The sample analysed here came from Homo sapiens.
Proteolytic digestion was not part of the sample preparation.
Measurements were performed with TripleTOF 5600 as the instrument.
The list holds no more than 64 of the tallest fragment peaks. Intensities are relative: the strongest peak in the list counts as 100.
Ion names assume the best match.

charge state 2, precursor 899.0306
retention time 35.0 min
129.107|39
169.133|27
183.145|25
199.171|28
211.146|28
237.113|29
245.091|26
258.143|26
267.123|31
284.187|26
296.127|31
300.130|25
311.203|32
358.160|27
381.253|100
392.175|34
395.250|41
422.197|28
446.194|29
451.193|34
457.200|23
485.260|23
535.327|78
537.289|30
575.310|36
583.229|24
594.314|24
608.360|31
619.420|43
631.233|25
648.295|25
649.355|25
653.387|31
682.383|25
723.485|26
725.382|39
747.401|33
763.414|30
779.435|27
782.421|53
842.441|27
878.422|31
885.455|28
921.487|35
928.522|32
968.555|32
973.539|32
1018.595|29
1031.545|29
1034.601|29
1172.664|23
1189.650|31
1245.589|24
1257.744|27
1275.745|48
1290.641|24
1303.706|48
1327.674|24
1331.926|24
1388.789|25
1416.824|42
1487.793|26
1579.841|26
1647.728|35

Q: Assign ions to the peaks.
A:
  183.145 a2
  211.146 b2
  296.127 y2
  381.253 b4
  392.175 y3-NH3
  608.360 b6
  779.435 b8
  1018.595 y9
  1034.601 b11
  1172.664 y11-NH3
  1189.650 y11
  1257.744 b13-H2O
  1275.745 b13
  1303.706 y12
  1388.789 b14
  1416.824 y13
  1487.793 y14

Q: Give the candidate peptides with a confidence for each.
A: LPVAINGNGPTKILLNY
Estimated probability: 0.90

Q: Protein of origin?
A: Procollagen-lysine,2-oxoglutarate 5-dioxygenase 2 (PLOD2, O00469), residues 248 to 264.

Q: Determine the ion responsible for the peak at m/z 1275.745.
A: That peak, m/z 1275.745, is b13: the first 13 residues (LPVAINGNGPTKI), charge 1+.

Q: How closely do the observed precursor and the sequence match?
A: That is an error of +15.0 ppm, since the calculated m/z is 899.0171.